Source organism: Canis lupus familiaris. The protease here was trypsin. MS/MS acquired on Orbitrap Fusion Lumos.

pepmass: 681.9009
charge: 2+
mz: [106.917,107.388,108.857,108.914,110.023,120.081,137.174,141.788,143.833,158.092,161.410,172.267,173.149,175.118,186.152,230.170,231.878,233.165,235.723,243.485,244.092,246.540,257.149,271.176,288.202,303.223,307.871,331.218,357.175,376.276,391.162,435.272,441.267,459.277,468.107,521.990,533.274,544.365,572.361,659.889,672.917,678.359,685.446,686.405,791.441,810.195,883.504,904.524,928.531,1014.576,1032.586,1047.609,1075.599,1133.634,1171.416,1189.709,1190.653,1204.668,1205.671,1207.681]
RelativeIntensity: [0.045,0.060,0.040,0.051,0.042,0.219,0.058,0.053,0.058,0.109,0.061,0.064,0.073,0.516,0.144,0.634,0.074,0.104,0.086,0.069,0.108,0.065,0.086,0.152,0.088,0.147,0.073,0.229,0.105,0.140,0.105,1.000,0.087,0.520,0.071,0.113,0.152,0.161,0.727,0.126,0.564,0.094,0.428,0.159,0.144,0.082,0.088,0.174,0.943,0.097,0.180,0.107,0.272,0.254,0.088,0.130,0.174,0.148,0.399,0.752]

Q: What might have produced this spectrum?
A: (tmt)-TQIIQDFLR
P(correct): 99%

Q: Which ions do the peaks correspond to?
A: 120.081 Imm-F, 158.092 y1-NH3+, 175.118 y1+, 230.170 whole tag, 244.092 int QD, 271.176 y2-NH3+, 288.202 y2+, 303.223 a1+, 331.218 b1+, 357.175 int IQD, 391.162 int QDF, 435.272 y3+, 441.267 b2-H2O+, 459.277 b2+, 533.274 y4-NH3+, 544.365 a3+, 572.361 b3+, 678.359 y5+, 685.446 b4+, 791.441 y6+, 904.524 y7+, 928.531 b6+, 1014.576 y8-H2O+, 1032.586 y8+, 1047.609 a7+, 1075.599 b7+

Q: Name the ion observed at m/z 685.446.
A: mz=685.446; ion=b4+; description=the first 4 residues (TQII), charge 1+